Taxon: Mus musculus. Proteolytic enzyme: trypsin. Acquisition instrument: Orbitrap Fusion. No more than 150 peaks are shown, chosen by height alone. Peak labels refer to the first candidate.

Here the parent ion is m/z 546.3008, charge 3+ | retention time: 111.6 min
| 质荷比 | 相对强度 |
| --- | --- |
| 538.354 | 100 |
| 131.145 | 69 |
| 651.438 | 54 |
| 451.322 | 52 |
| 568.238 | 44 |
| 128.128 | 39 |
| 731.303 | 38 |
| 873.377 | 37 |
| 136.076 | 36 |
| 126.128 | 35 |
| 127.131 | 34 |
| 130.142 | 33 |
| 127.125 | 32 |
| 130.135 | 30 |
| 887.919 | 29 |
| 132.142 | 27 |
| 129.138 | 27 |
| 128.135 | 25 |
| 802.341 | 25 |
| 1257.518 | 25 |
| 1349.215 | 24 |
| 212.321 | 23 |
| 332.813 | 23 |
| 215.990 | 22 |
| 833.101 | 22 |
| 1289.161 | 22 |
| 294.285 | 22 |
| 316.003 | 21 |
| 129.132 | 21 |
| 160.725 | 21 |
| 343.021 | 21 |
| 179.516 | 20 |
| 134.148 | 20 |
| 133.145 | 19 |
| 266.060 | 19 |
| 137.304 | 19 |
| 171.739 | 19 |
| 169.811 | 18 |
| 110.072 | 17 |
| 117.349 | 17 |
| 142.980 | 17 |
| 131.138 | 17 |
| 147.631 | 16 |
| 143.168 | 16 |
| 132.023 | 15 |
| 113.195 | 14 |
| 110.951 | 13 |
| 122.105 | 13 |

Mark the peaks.
- immonium H, 110.072
- reporter ion, 126.128
- reporter ion, 127.125
- reporter ion, 127.131
- reporter ion, 128.128
- reporter ion, 128.135
- reporter ion, 129.132
- reporter ion, 129.138
- reporter ion, 130.135
- reporter ion, 130.142
- reporter ion, 131.138
- reporter ion, 131.145
- reporter ion, 132.142
- reporter ion, 133.145
- reporter ion, 134.148
- immonium Y, 136.076
- y1, 451.322
- y2, 538.354
- b5, 568.238
- y3, 651.438
- b6, 731.303
- b7, 802.341
- b8, 873.377

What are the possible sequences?
HTAEEYAALLSK(tmtpro), 0.99

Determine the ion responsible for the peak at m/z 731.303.
What appears at m/z 731.303 is b6, namely the first 6 residues (HTAEEY), charge 1+.

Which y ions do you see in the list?
y1, y2 and y3.

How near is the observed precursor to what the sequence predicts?
Calculated m/z 546.3004 implies an error of +0.8 ppm.

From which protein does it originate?
NmrA-like family domain-containing protein 1 (Nmral1, Q8K2T1), residues 229 to 240.